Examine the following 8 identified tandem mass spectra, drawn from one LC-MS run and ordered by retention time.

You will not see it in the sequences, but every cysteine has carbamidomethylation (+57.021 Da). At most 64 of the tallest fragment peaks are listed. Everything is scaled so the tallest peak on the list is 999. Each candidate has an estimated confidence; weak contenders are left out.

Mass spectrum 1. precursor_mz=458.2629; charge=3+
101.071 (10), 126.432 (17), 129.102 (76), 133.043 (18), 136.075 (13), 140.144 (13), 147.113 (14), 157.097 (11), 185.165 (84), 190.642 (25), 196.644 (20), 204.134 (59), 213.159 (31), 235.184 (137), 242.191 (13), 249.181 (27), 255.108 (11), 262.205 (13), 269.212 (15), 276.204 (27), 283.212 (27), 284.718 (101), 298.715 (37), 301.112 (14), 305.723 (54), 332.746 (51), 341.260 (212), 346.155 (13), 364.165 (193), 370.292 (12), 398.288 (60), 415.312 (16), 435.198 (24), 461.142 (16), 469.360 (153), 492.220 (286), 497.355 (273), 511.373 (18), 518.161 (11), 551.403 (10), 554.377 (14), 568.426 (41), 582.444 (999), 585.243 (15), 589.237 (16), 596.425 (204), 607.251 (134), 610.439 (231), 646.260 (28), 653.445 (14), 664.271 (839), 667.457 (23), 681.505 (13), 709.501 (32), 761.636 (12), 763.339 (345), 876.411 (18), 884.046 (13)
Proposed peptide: RKLVIVGDGACGK
ID confidence: 99%
Modifications: only the fixed ones
Molecular formula: C58H105N19O17S
Organism: Sordaria macrospora
Marked peaks:
101.071 10 unknown
126.432 17 unknown
129.102 76 y1-H2O+
133.043 18 imm(C(cam))
136.075 13 unknown
140.144 13 unknown
147.113 14 y1+
157.097 11 internal VG
185.165 84 internal LV-CO
190.642 25 b3-H2O++
196.644 20 unknown
204.134 59 y2+
213.159 31 internal LV
235.184 137 unknown
242.191 13 unknown
249.181 27 b4++
255.108 11 unknown
262.205 13 unknown
269.212 15 unknown
276.204 27 unknown
283.212 27 unknown
284.718 101 unknown
298.715 37 unknown
301.112 14 internal GDGA
305.723 54 b5++
332.746 51 unknown
341.260 212 unknown
346.155 13 y3-H2O+
364.165 193 y3+
370.292 12 a3+
398.288 60 b3+
415.312 16 unknown
435.198 24 y4+
461.142 16 unknown
469.360 153 a4+
492.220 286 y5+
497.355 273 b4+
511.373 18 unknown
518.161 11 unknown
551.403 10 unknown
554.377 14 unknown
568.426 41 unknown
582.444 999 a5+
585.243 15 unknown
589.237 16 y6-H2O+
596.425 204 unknown
607.251 134 y6+
610.439 231 b5+
646.260 28 y7-H2O+
653.445 14 unknown
664.271 839 y7+
667.457 23 unknown
681.505 13 unknown
709.501 32 b6+
761.636 12 unknown
763.339 345 y8+
876.411 18 unknown
884.046 13 unknown

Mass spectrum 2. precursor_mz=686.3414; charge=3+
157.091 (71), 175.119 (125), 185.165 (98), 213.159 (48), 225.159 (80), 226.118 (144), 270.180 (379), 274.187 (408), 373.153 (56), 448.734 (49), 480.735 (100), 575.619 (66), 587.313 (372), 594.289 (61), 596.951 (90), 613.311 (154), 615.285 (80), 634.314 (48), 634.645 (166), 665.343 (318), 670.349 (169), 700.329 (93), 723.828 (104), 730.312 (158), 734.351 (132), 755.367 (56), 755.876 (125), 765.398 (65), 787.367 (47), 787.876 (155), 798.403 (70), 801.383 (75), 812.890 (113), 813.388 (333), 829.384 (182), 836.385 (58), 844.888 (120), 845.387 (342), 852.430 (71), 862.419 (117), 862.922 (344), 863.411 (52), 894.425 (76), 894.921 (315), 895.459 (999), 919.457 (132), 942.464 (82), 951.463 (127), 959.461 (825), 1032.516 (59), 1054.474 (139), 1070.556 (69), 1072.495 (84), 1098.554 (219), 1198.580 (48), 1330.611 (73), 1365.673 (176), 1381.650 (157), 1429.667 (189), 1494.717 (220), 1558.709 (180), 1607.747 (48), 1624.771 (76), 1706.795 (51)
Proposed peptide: GVIVDKDFSHPQM[Oxidation]PSEVR
ID confidence: 99%
Modifications: oxidation on M13
Molecular formula: C89H141N25O29S
Organism: Sordaria macrospora
Marked peaks:
157.091 71 unknown
175.119 125 y1+
185.165 98 unknown
213.159 48 unknown
225.159 80 unknown
226.118 144 unknown
270.180 379 b3+
274.187 408 y2+
373.153 56 internal PQM[Oxidation]
448.734 49 unknown
480.735 100 unknown
575.619 66 unknown
587.313 372 y5+
594.289 61 unknown
596.951 90 unknown
613.311 154 unknown
615.285 80 unknown
634.314 48 y16+++
634.645 166 unknown
665.343 318 unknown
670.349 169 y6-CH4SO+
700.329 93 unknown
723.828 104 unknown
730.312 158 unknown
734.351 132 y6+
755.367 56 unknown
755.876 125 unknown
765.398 65 unknown
787.367 47 y13++
787.876 155 unknown
798.403 70 unknown
801.383 75 unknown
812.890 113 y14-CH4SO++
813.388 333 unknown
829.384 182 unknown
836.385 58 unknown
844.888 120 y14++
845.387 342 y7-NH3+
852.430 71 unknown
862.419 117 y15-CH4SO++
862.922 344 unknown
863.411 52 unknown
894.425 76 y15++
894.921 315 unknown
895.459 999 y8-CH4SO+
919.457 132 unknown
942.464 82 unknown
951.463 127 unknown
959.461 825 y8+
1032.516 59 y9-CH4SO+
1054.474 139 unknown
1070.556 69 a10+
1072.495 84 unknown
1098.554 219 b10+
1198.580 48 unknown
1330.611 73 y11+
1365.673 176 unknown
1381.650 157 y12-CH4SO+
1429.667 189 unknown
1494.717 220 unknown
1558.709 180 unknown
1607.747 48 unknown
1624.771 76 y14-CH4SO+
1706.795 51 unknown

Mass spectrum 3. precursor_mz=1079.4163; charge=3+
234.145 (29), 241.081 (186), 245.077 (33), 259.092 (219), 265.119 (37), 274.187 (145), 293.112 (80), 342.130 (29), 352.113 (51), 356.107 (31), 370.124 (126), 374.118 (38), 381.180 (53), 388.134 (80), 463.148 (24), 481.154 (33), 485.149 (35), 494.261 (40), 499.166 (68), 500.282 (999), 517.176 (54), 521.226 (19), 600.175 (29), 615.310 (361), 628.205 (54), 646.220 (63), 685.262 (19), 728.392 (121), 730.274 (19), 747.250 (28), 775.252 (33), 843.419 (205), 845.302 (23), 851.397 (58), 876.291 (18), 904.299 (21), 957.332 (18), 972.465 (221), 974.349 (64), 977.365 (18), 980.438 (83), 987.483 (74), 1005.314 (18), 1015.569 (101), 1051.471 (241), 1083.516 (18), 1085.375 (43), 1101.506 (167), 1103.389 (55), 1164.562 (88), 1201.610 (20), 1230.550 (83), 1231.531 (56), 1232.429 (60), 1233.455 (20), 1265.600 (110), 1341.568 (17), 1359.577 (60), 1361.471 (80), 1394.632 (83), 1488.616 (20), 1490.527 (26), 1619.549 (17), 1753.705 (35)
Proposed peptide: LDQEEDDEEEEEEEEEEEEDIDPEVR
ID confidence: 99%
Modifications: none
Molecular formula: C128H190N30O68
Organism: Sordaria macrospora
Marked peaks:
234.145 29 unknown
241.081 186 internal EE-H2O
245.077 33 internal ED
259.092 219 internal EE
265.119 37 unknown
274.187 145 y2+
293.112 80 unknown
342.130 29 internal DPE
352.113 51 unknown
356.107 31 internal EED-H2O
370.124 126 internal EEE-H2O
374.118 38 internal EED
381.180 53 unknown
388.134 80 internal EEE
463.148 24 unknown
481.154 33 unknown
485.149 35 unknown
494.261 40 unknown
499.166 68 unknown
500.282 999 y4+
517.176 54 internal EEEE
521.226 19 unknown
600.175 29 unknown
615.310 361 y5+
628.205 54 unknown
646.220 63 unknown
685.262 19 unknown
728.392 121 y6+
730.274 19 unknown
747.250 28 unknown
775.252 33 unknown
843.419 205 y7+
845.302 23 b7+
851.397 58 unknown
876.291 18 unknown
904.299 21 unknown
957.332 18 b8-NH3+
972.465 221 y8+
974.349 64 b8+
977.365 18 unknown
980.438 83 unknown
987.483 74 unknown
1005.314 18 unknown
1015.569 101 unknown
1051.471 241 unknown
1083.516 18 y9-H2O+
1085.375 43 b9-H2O+
1101.506 167 y9+
1103.389 55 b9+
1164.562 88 unknown
1201.610 20 unknown
1230.550 83 y10+
1231.531 56 unknown
1232.429 60 b10+
1233.455 20 unknown
1265.600 110 unknown
1341.568 17 y11-H2O+
1359.577 60 y11+
1361.471 80 b11+
1394.632 83 unknown
1488.616 20 y12+
1490.527 26 b12+
1619.549 17 b13+
1753.705 35 unknown

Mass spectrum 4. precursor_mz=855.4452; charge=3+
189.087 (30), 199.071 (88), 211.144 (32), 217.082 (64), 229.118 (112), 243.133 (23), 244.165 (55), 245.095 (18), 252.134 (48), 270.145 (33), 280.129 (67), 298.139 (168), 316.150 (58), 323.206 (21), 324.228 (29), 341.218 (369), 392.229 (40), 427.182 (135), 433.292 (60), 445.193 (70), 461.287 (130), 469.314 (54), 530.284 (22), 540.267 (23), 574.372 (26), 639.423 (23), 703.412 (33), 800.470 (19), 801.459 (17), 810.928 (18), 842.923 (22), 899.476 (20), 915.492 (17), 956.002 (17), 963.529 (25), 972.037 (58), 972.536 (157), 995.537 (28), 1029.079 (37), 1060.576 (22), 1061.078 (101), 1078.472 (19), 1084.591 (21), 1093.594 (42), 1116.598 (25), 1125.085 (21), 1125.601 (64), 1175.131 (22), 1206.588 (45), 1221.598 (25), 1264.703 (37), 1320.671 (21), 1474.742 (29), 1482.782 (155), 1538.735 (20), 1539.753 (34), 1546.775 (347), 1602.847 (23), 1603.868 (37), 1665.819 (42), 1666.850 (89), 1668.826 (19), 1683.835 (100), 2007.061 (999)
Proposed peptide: ESVELPLLHPELYEEM[Oxidation]GIKPPK
ID confidence: 99%
Modifications: oxidation on M16
Molecular formula: C117H186N26O36S
Organism: Sordaria macrospora
Marked peaks:
189.087 30 a2+
199.071 88 b2-H2O+
211.144 32 internal LP
217.082 64 b2+
229.118 112 internal VE
243.133 23 internal EL
244.165 55 y2+
245.095 18 unknown
252.134 48 unknown
270.145 33 unknown
280.129 67 unknown
298.139 168 b3-H2O+
316.150 58 b3+
323.206 21 y3-H2O+
324.228 29 internal LPL
341.218 369 y3+
392.229 40 unknown
427.182 135 b4-H2O+
433.292 60 unknown
445.193 70 b4+
461.287 130 internal PLLH
469.314 54 y4+
530.284 22 unknown
540.267 23 b5-H2O+
574.372 26 unknown
639.423 23 y6+
703.412 33 unknown
800.470 19 unknown
801.459 17 unknown
810.928 18 unknown
842.923 22 unknown
899.476 20 unknown
915.492 17 y8+
956.002 17 unknown
963.529 25 unknown
972.037 58 unknown
972.536 157 unknown
995.537 28 unknown
1029.079 37 unknown
1060.576 22 y18++
1061.078 101 unknown
1078.472 19 unknown
1084.591 21 unknown
1093.594 42 unknown
1116.598 25 y19-NH3++
1125.085 21 y19++
1125.601 64 unknown
1175.131 22 unknown
1206.588 45 unknown
1221.598 25 unknown
1264.703 37 unknown
1320.671 21 y11+
1474.742 29 unknown
1482.782 155 y13-CH4SO+
1538.735 20 unknown
1539.753 34 unknown
1546.775 347 y13+
1602.847 23 unknown
1603.868 37 unknown
1665.819 42 y14-H2O+
1666.850 89 unknown
1668.826 19 unknown
1683.835 100 y14+
2007.061 999 y17+

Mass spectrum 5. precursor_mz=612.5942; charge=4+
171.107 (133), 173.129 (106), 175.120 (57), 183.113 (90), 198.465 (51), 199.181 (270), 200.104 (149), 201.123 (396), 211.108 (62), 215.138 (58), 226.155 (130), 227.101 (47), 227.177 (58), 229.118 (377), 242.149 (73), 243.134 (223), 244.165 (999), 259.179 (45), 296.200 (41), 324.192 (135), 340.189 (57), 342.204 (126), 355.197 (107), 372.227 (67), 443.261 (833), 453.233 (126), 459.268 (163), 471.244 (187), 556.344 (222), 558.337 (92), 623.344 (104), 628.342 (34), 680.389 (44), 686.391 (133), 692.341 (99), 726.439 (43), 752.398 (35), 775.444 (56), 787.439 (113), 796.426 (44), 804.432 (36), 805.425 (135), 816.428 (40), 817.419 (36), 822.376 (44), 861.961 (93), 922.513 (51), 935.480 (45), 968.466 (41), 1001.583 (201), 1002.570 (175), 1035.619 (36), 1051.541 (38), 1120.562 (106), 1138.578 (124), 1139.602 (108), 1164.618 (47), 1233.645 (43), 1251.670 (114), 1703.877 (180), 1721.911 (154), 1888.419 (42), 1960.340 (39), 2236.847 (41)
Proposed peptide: EVIELGLKHPELFESLGIAQPK
ID confidence: 90%
Modifications: none
Molecular formula: C113H183N27O33
Organism: Sordaria macrospora
Marked peaks:
171.107 133 unknown
173.129 106 unknown
175.120 57 unknown
183.113 90 unknown
198.465 51 unknown
199.181 270 unknown
200.104 149 internal AQ
201.123 396 a2+
211.108 62 b2-H2O+
215.138 58 internal IE-CO
226.155 130 y2-H2O+
227.101 47 internal PE
227.177 58 unknown
229.118 377 b2+
242.149 73 internal GIA
243.134 223 internal IE
244.165 999 y2+
259.179 45 unknown
296.200 41 unknown
324.192 135 b3-H2O+
340.189 57 internal PEL
342.204 126 b3+
355.197 107 y3-NH3+
372.227 67 y3+
443.261 833 y4+
453.233 126 b4-H2O+
459.268 163 unknown
471.244 187 b4+
556.344 222 y5+
558.337 92 unknown
623.344 104 b11++
628.342 34 unknown
680.389 44 unknown
686.391 133 unknown
692.341 99 unknown
726.439 43 unknown
752.398 35 unknown
775.444 56 unknown
787.439 113 unknown
796.426 44 unknown
804.432 36 unknown
805.425 135 unknown
816.428 40 unknown
817.419 36 unknown
822.376 44 unknown
861.961 93 unknown
922.513 51 unknown
935.480 45 unknown
968.466 41 unknown
1001.583 201 b9-H2O+
1002.570 175 b9-NH3+
1035.619 36 unknown
1051.541 38 unknown
1120.562 106 unknown
1138.578 124 unknown
1139.602 108 unknown
1164.618 47 unknown
1233.645 43 unknown
1251.670 114 unknown
1703.877 180 unknown
1721.911 154 b15+
1888.419 42 unknown
1960.340 39 unknown
2236.847 41 unknown

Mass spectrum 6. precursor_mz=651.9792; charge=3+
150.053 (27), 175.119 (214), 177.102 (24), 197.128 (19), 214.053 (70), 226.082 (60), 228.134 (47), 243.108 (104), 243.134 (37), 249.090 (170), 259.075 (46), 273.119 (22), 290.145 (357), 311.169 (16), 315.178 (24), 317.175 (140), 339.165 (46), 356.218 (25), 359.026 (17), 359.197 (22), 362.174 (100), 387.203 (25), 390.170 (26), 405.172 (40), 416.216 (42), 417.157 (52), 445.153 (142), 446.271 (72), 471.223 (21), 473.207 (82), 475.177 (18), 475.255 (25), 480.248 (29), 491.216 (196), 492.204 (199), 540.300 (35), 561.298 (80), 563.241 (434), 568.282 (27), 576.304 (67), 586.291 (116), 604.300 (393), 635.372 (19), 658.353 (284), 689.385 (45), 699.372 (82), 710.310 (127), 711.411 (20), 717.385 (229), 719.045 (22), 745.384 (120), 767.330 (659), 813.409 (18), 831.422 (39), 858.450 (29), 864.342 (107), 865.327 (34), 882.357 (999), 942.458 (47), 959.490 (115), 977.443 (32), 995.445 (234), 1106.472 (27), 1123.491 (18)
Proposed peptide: TM[Oxidation]LELLNQLDGFASDDR
ID confidence: 99%
Modifications: oxidation on M2
Molecular formula: C82H132N22O31S
Organism: Sordaria macrospora
Marked peaks:
150.053 27 unknown
175.119 214 y1+
177.102 24 unknown
197.128 19 unknown
214.053 70 unknown
226.082 60 unknown
228.134 47 internal LN
243.108 104 internal NQ
243.134 37 internal LE
249.090 170 b2+
259.075 46 unknown
273.119 22 y2-NH3+
290.145 357 y2+
311.169 16 unknown
315.178 24 unknown
317.175 140 unknown
339.165 46 unknown
356.218 25 internal LEL
359.026 17 unknown
359.197 22 unknown
362.174 100 b3+
387.203 25 unknown
390.170 26 internal M[Oxidation]LE
405.172 40 y3+
416.216 42 unknown
417.157 52 unknown
445.153 142 unknown
446.271 72 unknown
471.223 21 internal NQLD
473.207 82 b4-H2O+
475.177 18 y4-NH3+
475.255 25 unknown
480.248 29 unknown
491.216 196 b4+
492.204 199 y4+
540.300 35 b5-CH4SO+
561.298 80 unknown
563.241 434 y5+
568.282 27 unknown
576.304 67 a5+
586.291 116 b5-H2O+
604.300 393 b5+
635.372 19 unknown
658.353 284 unknown
689.385 45 a6+
699.372 82 b6-H2O+
710.310 127 y6+
711.411 20 unknown
717.385 229 b6+
719.045 22 unknown
745.384 120 unknown
767.330 659 y7+
813.409 18 b7-H2O+
831.422 39 b7+
858.450 29 unknown
864.342 107 y8-H2O+
865.327 34 y8-NH3+
882.357 999 y8+
942.458 47 b8-NH3+
959.490 115 b8+
977.443 32 unknown
995.445 234 y9+
1106.472 27 y10-NH3+
1123.491 18 y10+

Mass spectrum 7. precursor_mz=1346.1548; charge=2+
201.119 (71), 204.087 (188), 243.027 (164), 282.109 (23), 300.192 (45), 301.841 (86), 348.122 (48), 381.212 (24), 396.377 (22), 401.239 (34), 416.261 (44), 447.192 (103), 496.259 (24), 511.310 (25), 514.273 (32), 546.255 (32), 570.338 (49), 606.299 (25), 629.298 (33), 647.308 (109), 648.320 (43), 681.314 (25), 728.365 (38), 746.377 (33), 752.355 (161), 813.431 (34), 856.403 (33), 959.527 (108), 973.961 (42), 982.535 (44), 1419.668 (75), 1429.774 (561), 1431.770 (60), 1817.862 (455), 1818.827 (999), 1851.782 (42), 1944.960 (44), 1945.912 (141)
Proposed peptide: SIVTMDVKPWDDETDMVALEAAVR
ID confidence: 90%
Modifications: none
Molecular formula: C116H187N29O40S2
Organism: Sordaria macrospora
Marked peaks:
201.119 71 unknown
204.087 188 unknown
243.027 164 unknown
282.109 23 unknown
300.192 45 b3+
301.841 86 unknown
348.122 48 internal TMD
381.212 24 unknown
396.377 22 unknown
401.239 34 b4+
416.261 44 y4+
447.192 103 internal VTMD
496.259 24 unknown
511.310 25 unknown
514.273 32 b5-H2O+
546.255 32 unknown
570.338 49 unknown
606.299 25 unknown
629.298 33 b6-H2O+
647.308 109 b6+
648.320 43 unknown
681.314 25 unknown
728.365 38 b7-H2O+
746.377 33 b7+
752.355 161 unknown
813.431 34 unknown
856.403 33 unknown
959.527 108 y9+
973.961 42 unknown
982.535 44 unknown
1419.668 75 y13+
1429.774 561 unknown
1431.770 60 unknown
1817.862 455 unknown
1818.827 999 unknown
1851.782 42 unknown
1944.960 44 unknown
1945.912 141 y17+

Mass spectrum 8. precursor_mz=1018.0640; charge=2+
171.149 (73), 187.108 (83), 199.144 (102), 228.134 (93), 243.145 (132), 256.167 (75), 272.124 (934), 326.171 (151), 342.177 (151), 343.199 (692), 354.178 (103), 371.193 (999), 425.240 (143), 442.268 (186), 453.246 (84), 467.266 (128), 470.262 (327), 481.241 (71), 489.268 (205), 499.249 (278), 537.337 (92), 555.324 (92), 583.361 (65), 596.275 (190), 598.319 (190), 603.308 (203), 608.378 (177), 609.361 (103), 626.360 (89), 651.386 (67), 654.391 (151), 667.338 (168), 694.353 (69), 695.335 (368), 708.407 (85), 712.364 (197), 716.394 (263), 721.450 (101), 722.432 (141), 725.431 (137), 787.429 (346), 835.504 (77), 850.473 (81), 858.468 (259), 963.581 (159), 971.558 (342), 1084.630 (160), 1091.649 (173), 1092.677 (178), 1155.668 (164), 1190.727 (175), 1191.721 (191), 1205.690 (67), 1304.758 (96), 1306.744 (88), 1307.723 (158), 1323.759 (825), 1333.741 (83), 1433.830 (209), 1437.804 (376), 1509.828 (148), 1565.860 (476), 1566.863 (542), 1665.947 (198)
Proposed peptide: VGDVVGANPAAILAALNKQVD
ID confidence: 99%
Modifications: none
Molecular formula: C89H151N25O29
Organism: Sordaria macrospora
Marked peaks:
171.149 73 internal VV-CO
187.108 83 unknown
199.144 102 internal VV
228.134 93 internal LN
243.145 132 internal NK
256.167 75 internal VVG
272.124 934 b3+
326.171 151 unknown
342.177 151 internal VGAN
343.199 692 a4+
354.178 103 internal ANPA
371.193 999 b4+
425.240 143 unknown
442.268 186 a5+
453.246 84 unknown
467.266 128 unknown
470.262 327 b5+
481.241 71 unknown
489.268 205 y4+
499.249 278 unknown
537.337 92 internal PAAILA
555.324 92 unknown
583.361 65 unknown
596.275 190 unknown
598.319 190 b7+
603.308 203 y5+
608.378 177 unknown
609.361 103 unknown
626.360 89 unknown
651.386 67 unknown
654.391 151 unknown
667.338 168 unknown
694.353 69 b8-H2O+
695.335 368 b8-NH3+
708.407 85 unknown
712.364 197 b8+
716.394 263 y6+
721.450 101 unknown
722.432 141 unknown
725.431 137 unknown
787.429 346 y7+
835.504 77 unknown
850.473 81 unknown
858.468 259 y8+
963.581 159 unknown
971.558 342 y9+
1084.630 160 y10+
1091.649 173 unknown
1092.677 178 unknown
1155.668 164 y11+
1190.727 175 unknown
1191.721 191 unknown
1205.690 67 unknown
1304.758 96 unknown
1306.744 88 y13-NH3+
1307.723 158 unknown
1323.759 825 y13+
1333.741 83 unknown
1433.830 209 unknown
1437.804 376 y14+
1509.828 148 unknown
1565.860 476 y16+
1566.863 542 y16+ isotope
1665.947 198 unknown

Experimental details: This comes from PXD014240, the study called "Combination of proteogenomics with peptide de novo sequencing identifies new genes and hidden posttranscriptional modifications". Taxonomy: Sordaria macrospora. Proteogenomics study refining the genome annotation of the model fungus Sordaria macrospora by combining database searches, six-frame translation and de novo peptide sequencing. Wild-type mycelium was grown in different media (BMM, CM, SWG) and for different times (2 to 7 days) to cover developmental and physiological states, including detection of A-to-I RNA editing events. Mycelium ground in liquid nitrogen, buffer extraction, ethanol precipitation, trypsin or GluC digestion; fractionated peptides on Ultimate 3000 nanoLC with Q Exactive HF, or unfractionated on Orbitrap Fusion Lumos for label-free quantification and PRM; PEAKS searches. Peptides were produced with trypsin as the protease.